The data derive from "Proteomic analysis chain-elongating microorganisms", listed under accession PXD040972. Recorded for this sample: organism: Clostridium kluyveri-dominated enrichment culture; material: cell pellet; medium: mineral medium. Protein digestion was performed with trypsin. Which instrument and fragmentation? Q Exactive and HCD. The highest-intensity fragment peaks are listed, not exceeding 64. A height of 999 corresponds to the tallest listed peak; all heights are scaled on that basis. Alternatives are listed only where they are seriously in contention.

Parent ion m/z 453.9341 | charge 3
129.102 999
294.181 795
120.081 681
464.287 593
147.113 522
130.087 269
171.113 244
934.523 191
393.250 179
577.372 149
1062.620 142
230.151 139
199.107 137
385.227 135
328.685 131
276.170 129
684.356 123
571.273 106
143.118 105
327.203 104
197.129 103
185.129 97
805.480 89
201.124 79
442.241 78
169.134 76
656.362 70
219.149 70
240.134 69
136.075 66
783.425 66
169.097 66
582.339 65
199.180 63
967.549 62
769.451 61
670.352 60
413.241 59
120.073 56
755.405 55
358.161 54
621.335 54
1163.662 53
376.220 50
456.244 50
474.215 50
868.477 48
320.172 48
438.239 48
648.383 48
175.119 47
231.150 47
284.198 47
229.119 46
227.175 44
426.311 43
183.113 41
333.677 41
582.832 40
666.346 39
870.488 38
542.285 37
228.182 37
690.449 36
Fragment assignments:
147.113  y_1
294.181  y_2
393.250  y_3
464.287  y_4
577.372  y_5
690.449  y_6
805.480  y_7
934.523  y_8
1062.620  y_9
1163.662  y_10
582.339  y_10++
197.129  b_2
783.425  b_7
967.549  b_9
129.102  y_1-H2O
130.087  y_1-NH3
276.170  y_2-H2O
376.220  y_3-NH3
169.134  a_2
143.118  AV-CO internal
171.113  AV internal
185.129  IA internal
199.107  PT internal
199.180  LI-CO internal
201.124  DL-CO internal
227.175  LI internal
229.119  DL internal
230.151  TK internal
284.198  IAV internal
327.203  PTK internal
358.161  EDL internal
413.241  DLIA internal
456.244  PTKE internal
571.273  PTKED internal
684.356  PTKEDL internal
120.081  F immonium
Ranked matches:
- VPTKEDLIAVFK (prob. 0.99)
Modified residues: none; Molecular formula: C64H106N14O18; Precursor mass error: -0.4 ppm; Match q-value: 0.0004; Neutral mass: 1358.780 Da; Order not fixed by the main ion series: V1-P2